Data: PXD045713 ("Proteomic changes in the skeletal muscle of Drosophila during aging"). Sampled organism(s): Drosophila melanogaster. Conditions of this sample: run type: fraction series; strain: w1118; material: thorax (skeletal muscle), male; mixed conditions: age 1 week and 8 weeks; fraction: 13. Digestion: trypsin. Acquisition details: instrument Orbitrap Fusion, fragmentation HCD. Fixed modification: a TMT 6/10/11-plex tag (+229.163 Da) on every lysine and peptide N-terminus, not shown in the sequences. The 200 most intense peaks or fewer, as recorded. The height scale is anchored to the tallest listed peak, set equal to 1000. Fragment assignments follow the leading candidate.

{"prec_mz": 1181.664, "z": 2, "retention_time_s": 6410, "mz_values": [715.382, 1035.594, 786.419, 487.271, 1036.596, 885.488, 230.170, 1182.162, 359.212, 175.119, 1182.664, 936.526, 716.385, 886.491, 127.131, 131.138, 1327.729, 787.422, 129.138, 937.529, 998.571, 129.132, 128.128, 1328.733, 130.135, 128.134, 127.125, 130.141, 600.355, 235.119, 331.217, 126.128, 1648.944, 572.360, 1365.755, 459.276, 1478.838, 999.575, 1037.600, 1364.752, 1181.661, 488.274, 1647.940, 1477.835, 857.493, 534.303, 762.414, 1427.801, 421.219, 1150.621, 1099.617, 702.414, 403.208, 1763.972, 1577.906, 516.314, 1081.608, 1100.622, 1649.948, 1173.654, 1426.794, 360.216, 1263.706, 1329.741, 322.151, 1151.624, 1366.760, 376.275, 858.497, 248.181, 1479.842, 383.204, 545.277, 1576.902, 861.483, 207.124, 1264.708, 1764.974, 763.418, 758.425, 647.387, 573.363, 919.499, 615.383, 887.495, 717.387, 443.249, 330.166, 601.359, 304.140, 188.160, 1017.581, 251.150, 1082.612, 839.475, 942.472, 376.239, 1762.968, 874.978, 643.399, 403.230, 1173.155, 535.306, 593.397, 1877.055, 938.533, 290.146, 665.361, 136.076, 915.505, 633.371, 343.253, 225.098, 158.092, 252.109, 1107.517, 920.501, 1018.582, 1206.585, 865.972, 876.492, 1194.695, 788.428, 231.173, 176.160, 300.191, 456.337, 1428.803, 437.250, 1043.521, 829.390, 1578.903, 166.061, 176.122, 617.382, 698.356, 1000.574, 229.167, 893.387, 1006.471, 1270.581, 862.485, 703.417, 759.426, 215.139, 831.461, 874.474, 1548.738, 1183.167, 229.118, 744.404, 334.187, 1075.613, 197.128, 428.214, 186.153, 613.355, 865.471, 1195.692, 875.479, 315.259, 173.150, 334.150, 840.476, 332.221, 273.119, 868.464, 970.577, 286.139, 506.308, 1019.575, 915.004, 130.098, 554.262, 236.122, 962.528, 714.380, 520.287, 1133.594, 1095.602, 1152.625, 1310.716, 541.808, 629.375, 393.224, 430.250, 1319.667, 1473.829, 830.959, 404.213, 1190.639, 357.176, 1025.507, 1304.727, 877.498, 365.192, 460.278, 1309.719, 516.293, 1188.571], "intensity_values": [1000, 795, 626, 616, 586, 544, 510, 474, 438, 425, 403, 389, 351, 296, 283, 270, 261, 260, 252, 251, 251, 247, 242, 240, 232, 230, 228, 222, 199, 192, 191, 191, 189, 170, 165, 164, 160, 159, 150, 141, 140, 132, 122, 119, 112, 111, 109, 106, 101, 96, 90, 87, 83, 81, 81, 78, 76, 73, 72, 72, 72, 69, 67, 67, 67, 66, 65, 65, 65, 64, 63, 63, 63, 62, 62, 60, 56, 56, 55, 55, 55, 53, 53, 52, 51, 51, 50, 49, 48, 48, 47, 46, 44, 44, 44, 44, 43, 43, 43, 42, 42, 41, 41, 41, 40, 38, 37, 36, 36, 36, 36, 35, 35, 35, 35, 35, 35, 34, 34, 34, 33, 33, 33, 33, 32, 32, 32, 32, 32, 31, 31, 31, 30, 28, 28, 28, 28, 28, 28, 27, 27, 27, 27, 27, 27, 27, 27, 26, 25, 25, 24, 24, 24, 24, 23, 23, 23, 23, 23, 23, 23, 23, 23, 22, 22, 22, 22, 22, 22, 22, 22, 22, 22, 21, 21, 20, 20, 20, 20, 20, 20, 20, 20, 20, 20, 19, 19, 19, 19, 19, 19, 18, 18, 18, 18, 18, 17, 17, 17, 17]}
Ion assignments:
tag reporter	126.128
tag reporter	127.125
tag reporter	127.131
tag reporter	128.128
tag reporter	128.134
tag reporter	129.132
tag reporter	129.138
tag reporter	130.135
tag reporter	130.141
tag reporter	131.138
y1-NH3	158.092
y1	175.119
y1 iso1	176.122
internal VP	197.128
internal PH-CO	207.124
internal IT	215.139
internal HS	225.098
internal ID	229.118
whole tag	230.170
whole tag iso1	231.173
internal PH	235.119
internal PH iso1	236.122
y2-NH3	273.119
internal DAV	286.139
y2	290.146
internal SVI	300.191
internal PHS-H2O	304.140
internal PHS	322.151
internal TLD	330.166
a1	331.217
a1 iso1	332.221
internal VPH	334.187
internal QID	357.176
b1	359.212
b1 iso1	360.216
y3	403.230
internal VPHS	421.219
internal QIDA	428.214
internal HSVI	437.250
internal ITLD	443.249
a2	459.276
a2 iso1	460.278
b2	487.271
b2 iso1	488.274
y4	516.314
internal PHSVI	534.303
internal PHSVI iso1	535.306
a3	572.360
a3 iso1	573.363
b3	600.355
b3 iso1	601.359
y5	615.383
internal PHSVII	647.387
b4-NH3	698.356
y6	702.414
y6 iso1	703.417
b4	715.382
b4 iso1	716.385
b4 iso2	717.387
a5	758.425
a5 iso1	759.426
b5	786.419
b5 iso1	787.422
b5 iso2	788.428
b13^2	830.959
b13^2 iso1	831.461
y7	839.475
y7 iso1	840.476
a6	857.493
a6 iso1	858.497
b14-H2O^2	865.471
b14-H2O^2 iso1	865.972
b6-NH3	868.464
b14^2	874.474
b14^2 iso1	874.978
b14^2 iso2	875.479
b6	885.488
b6 iso1	886.491
b6 iso2	887.495
b15-H2O^2	915.004
b15-H2O^2 iso1	915.505
y8-NH3	919.499
y8-NH3 iso1	920.501
y8	936.526
y8 iso1	937.529
y8 iso2	938.533
a7	970.577
b7	998.571
b7 iso1	999.575
b7 iso2	1000.574
y9-H2O	1017.581
y9-H2O iso1	1018.582
y9	1035.594
y9 iso1	1036.596
y9 iso2	1037.600
b8-H2O	1081.608
b8-H2O iso1	1082.612
b8	1099.617
b8 iso1	1100.622
y10-NH3	1133.594
y10	1150.621
y10 iso1	1151.624
y10 iso2	1152.625
parent-NH3^2	1173.155
parent-NH3^2 iso1	1173.654
parent^2	1181.661
b9-H2O	1194.695
b9-H2O iso1	1195.692
y11	1263.706
y11 iso1	1264.708
b10-H2O	1309.719
b10-H2O iso1	1310.716
b10	1327.729
b10 iso1	1328.733
b10 iso2	1329.741
y12	1364.752
y12 iso1	1365.755
y12 iso2	1366.760
b11	1426.794
b11 iso1	1427.801
b11 iso2	1428.803
y13	1477.835
y13 iso1	1478.838
y13 iso2	1479.842
y14	1576.902
y14 iso1	1577.906
y14 iso2	1578.903
y15	1647.940
y15 iso1	1648.944
y15 iso2	1649.948
y16	1762.968
y16 iso1	1763.972
y16 iso2	1764.974
Assignment: EQIDAVITLDVPHSVIIDR
Certainty: near certain
Alternative assignments: none in contention
Elemental formula: C102[13C]4H177N26[15N]O33 | Theoretical neutral mass: 2361.3107 Da | Matched intensity: 85% | Cleavages seen: 18 of 18 | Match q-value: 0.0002 | Organism: Drosophila melanogaster